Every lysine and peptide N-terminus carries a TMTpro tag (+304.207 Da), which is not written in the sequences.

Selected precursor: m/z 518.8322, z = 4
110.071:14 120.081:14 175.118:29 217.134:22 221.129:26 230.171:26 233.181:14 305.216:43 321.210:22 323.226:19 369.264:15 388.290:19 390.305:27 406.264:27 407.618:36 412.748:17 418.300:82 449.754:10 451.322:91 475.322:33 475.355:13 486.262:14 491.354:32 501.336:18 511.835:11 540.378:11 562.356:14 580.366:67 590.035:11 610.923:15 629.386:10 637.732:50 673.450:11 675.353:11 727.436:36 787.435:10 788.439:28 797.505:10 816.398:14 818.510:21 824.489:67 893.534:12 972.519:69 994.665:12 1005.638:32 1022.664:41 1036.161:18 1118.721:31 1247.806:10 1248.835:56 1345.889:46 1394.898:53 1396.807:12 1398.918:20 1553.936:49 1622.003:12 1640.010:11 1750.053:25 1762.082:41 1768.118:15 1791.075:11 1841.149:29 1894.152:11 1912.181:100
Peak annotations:
m/z 451.322: y1
m/z 824.489: y4
m/z 580.366: y2
m/z 1248.835: b5
m/z 1345.889: b6
m/z 305.216: whole tag
m/z 1022.664: b3
m/z 727.436: y3
m/z 1005.638: b3-NH3
m/z 1118.721: b4-NH3
m/z 412.748: y4^2
m/z 562.356: y2-H2O
m/z 120.081: immonium F
m/z 994.665: a3
m/z 1622.003: b8
m/z 511.835: b3^2
m/z 673.450: b6^2
m/z 797.505: y8-H2O^2
Proposed peptide: RKEILPFEK [0.99]
PTMs: only the fixed ones
Chemical formula: C78[13C]21H165N17[15N]6O23
Calculated mass: 2071.2975 Da
Error: +1.0 ppm
Bond coverage: 5 of 8
Organism: Mus musculus
Order taken from the database: R1-E3

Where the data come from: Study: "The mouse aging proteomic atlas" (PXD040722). Species of origin: Mus musculus. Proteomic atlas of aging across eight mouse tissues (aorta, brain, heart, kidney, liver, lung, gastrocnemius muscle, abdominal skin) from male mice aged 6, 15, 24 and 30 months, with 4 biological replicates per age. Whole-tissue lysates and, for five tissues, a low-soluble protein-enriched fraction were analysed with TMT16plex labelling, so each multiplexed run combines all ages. Experimental condition: strain: C57BL/6J; genotype: wild type; mixed in run: ages 6, 15, 24 and 30 months. Proteolysis was carried out with trypsin. Note that the instrument was Orbitrap Fusion Lumos.